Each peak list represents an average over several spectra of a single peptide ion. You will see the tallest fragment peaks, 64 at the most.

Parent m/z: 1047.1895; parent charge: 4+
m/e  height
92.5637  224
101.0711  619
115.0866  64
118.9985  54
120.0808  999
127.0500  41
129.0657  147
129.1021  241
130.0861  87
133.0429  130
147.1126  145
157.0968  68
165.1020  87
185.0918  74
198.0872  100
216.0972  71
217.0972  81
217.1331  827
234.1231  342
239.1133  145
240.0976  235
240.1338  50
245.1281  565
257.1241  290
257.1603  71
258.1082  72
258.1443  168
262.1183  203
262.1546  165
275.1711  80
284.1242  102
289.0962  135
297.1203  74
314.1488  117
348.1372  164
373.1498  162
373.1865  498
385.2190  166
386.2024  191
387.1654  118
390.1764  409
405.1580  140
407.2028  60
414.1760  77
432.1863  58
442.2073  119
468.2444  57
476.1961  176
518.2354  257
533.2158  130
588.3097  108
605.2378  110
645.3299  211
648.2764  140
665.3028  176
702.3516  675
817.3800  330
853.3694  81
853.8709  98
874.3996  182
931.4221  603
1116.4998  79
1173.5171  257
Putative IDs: {"NFQQFFGDDSPFCQEGSPFQSSPFC(cam)QGGQGGN(deam)GGGQQQK": "good, 90%"}
PTMs: carbamidomethylation on C25 and deamidation on N32 | Molecular formula: C179H249N51O63S2 | Theoretical neutral mass: 4184.7290 Da | Intensity explained: 87%
Peaks accounted for: 120.08 F immonium; 217.13 internal-PF-CO; 702.35 y(7)+; 101.07 Q immonium; 931.42 y(10)+; 245.13 internal-PF; 373.19 internal-PFQ; 390.18 b(3)+; 234.12 a(2)+; 817.38 y(8)+; 257.12 internal-QQ; 518.24 b(4)+; 1173.52 y(13)+; 129.10 y(1)-H2O+; 240.10 internal-QE-H2O; 645.33 y(6)+; 262.12 b(2)+; 386.20 y(3)-NH3+; 874.40 y(9)+; 476.20 internal-PFCQ; 665.30 b(5)+; 258.14 y(2)-NH3+; 385.22 y(3)-H2O+; 348.14 internal-PFC; 373.15 b(3)-NH3+; 147.11 y(1)+; 405.16 internal-PFC(cam); 648.28 b(5)-NH3+; 289.10 internal-C(cam)Q; 133.04 C(cam) immonium; 533.22 internal-PFC(cam)Q; 442.21 internal-GQQQ; 314.15 internal-GQQ; 605.24 internal-PFCQE; 588.31 y(5)+; 198.09 internal-QS-H2O; 853.87 y(17)++ 13C; 130.09 y(1)-NH3+; 853.37 y(17)++; 275.17 y(2)+; 1116.50 y(12)+; 185.09 internal-SP; 258.11 internal-QE; 216.10 internal-QS; 257.16 y(2)-H2O+; 157.10 internal-SP-CO

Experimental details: Sample organism: Escherichia coli. Fragmented using HCD.